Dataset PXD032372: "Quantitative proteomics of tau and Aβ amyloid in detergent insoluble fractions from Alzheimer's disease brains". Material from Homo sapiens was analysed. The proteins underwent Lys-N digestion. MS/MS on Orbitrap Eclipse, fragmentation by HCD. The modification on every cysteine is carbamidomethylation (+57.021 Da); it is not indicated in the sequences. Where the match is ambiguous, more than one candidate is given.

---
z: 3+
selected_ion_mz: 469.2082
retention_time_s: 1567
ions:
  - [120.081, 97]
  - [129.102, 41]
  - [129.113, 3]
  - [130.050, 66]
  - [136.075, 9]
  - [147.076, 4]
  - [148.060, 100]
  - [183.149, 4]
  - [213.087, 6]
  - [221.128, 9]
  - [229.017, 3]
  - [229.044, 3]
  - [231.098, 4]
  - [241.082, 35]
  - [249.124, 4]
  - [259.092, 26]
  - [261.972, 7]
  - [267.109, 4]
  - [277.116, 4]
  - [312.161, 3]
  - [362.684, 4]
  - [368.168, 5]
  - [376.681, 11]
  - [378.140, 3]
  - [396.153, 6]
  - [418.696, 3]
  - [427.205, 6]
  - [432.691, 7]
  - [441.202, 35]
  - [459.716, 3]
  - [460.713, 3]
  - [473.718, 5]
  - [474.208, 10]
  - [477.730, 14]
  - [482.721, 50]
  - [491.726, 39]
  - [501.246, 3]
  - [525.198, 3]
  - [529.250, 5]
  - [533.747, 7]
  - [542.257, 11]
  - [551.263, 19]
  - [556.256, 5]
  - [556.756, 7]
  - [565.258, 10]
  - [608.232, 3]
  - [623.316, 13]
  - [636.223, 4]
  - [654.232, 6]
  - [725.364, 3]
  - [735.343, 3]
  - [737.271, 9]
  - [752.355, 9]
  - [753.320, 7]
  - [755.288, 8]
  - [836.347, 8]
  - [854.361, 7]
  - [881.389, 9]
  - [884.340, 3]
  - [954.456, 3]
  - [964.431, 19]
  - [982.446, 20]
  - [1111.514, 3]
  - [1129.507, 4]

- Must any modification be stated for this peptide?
  No, there is none to report.

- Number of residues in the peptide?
  The peptide is 11 residues long.

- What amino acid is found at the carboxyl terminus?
  That is glutamate (E).

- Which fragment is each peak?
  148.060: y1
525.198: y8(2+)
623.316: b5
312.161: b5(2+)
752.355: b6
376.681: b6(2+)
881.389: b7
441.202: b7(2+)
982.446: b8
491.726: b8(2+)
1129.507: b9
565.258: b9(2+)
130.050: y1-H2O
259.092: y2-H2O
368.168: b6-NH3(2+)
432.691: b7-NH3(2+)
964.431: b8-H2O
482.721: b8-H2O(2+)
1111.514: b9-H2O
556.256: b9-H2O(2+)
213.087: int ET-H2O
221.128: int TF-CO
231.098: int ET
249.124: int TF
267.109: int EH
277.116: int FE
378.140: int EEH-H2O
396.153: int EEH
120.081: immonium F
556.756: b9-H2O(2+) M+1

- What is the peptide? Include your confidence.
  1. KVEEHEETFEE 0.99